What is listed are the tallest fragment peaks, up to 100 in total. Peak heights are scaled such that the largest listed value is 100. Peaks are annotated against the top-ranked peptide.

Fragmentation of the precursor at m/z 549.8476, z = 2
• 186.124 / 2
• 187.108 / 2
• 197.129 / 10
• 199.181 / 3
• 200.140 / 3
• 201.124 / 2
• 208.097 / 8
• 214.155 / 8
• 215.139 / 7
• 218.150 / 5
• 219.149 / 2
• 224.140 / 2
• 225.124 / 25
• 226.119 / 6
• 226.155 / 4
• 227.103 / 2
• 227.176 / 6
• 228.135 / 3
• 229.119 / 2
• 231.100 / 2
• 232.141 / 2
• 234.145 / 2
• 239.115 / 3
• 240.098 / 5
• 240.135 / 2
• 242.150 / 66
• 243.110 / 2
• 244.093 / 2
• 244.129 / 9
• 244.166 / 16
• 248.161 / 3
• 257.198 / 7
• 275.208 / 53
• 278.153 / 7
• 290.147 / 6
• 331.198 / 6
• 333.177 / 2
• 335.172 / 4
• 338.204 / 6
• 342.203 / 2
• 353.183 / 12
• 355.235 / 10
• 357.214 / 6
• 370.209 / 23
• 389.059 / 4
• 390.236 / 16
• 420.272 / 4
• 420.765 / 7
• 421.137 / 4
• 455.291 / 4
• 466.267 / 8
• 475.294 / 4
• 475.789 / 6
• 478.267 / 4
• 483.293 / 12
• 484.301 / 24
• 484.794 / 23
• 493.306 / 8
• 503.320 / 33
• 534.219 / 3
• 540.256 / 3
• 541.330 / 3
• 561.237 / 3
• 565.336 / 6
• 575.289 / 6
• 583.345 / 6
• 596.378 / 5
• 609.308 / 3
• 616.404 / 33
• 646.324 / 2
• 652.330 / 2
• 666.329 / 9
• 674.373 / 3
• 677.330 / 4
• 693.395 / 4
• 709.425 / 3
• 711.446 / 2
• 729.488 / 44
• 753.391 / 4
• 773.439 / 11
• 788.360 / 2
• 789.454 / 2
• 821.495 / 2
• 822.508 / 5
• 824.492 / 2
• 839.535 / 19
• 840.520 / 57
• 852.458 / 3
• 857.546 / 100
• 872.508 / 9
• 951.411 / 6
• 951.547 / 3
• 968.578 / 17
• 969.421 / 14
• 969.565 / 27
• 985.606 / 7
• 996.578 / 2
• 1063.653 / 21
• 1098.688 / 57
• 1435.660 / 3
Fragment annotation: 199.181 [int LI-CO], 201.124 [int LD-CO], 214.155 [a2], 224.140 [b2-H2O], 225.124 [b2-NH3], 227.176 [int LI], 229.119 [int LD], 242.150 [b2], 244.129 [int DK], 257.198 [y2-H2O], 275.208 [y2], 342.203 [int ILD], 353.183 [b3-NH3], 355.235 [int QLI], 357.214 [int LDK], 370.209 [b3], 390.236 [y3], 420.272 [y7-H2O 2+], 420.765 [y7-NH3 2+], 466.267 [b4-NH3], 483.293 [b4], 484.301 [y8-H2O 2+], 484.794 [y8-NH3 2+], 493.306 [y8 2+], 503.320 [y4], 541.330 [parent-NH3 2+], 596.378 [b5], 616.404 [y5], 729.488 [y6], 824.492 [b7], 839.535 [y7-H2O], 840.520 [y7-NH3], 857.546 [y7], 968.578 [y8-NH3], 985.606 [y8], 1098.688 [parent]
Matches:
1. LQQLILDKK (0.99)
Modifications: none
Error: -0.2 ppm
Explained intensity: 69%
Cleavages seen: 7 of 8
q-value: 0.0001
From protein: ARF guanine-nucleotide exchange factor 2 (GEA2, P39993)
Location: 1401-1409
Taxon: Saccharomyces cerevisiae
Observed mass: 1097.681 Da
Residues whose order the peaks leave open: none

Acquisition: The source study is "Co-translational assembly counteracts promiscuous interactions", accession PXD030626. Species: Saccharomyces cerevisiae. Sample details: material: affinity pull-down eluate. Digested with trypsin. Instrument of acquisition: Orbitrap Fusion Lumos. Processing: isotope clusters collapsed and converted to charge 1; other peaks left as measured.